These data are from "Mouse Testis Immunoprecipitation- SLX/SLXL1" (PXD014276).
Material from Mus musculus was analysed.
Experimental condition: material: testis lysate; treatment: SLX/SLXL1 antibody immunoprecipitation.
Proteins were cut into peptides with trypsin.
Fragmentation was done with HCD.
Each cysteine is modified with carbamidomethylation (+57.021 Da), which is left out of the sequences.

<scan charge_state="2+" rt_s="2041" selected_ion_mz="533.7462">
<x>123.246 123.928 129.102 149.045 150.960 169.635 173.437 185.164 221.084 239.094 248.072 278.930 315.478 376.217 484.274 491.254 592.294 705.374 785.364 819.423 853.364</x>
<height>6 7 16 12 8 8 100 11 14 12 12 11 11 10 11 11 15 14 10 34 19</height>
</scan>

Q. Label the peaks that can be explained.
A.
* 376.22 = y3 +TQK
* 491.25 = y4 +D
* 592.29 = y5 +T
* 705.37 = y6 +L
* 819.42 = y7 +N
* 248.07 = b2 +SC
* 129.10 = y1-H2O

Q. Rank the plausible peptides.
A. SCNLTDTQK
Confidence: confident

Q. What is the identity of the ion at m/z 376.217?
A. What appears at m/z 376.217 is y3, namely the last 3 residues (TQK), charge 1+.